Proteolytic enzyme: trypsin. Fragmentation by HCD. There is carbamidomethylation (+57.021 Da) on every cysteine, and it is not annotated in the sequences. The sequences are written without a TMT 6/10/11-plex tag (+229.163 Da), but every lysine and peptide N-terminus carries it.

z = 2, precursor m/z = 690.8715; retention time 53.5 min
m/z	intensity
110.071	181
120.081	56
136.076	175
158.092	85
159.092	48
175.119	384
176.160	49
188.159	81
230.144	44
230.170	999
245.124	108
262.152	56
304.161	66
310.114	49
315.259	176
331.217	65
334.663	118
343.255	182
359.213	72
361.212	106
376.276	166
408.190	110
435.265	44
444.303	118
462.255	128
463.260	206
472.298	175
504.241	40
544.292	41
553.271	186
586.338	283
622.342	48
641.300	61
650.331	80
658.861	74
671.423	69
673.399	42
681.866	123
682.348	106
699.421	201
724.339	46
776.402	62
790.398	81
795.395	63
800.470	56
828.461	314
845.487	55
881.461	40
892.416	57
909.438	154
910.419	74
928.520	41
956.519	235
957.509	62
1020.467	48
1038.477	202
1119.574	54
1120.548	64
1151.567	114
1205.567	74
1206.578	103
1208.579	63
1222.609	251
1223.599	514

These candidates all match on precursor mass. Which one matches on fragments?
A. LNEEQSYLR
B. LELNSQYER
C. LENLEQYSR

C fits best. Per candidate, the matched b and y ions number 5 for A, 7 for B and 13 for C.

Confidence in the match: very strong
Fragment annotation:
136.08  immonium Y
158.09  y1-NH3
175.12  y1
230.17  tag ion
245.12  y2-NH3
262.15  y2
315.26  a1
343.26  b1
408.19  y3-NH3
444.30  a2
472.30  b2
553.27  y4
586.34  b3
671.42  a4
681.87  precursor-H2O++
682.35  precursor-NH3++
699.42  b4
795.40  y6
800.47  a5
828.46  b5
892.42  y7-NH3
909.44  y7
928.52  a6
956.52  b6
1020.47  y8-H2O
1038.48  y8
1119.57  b7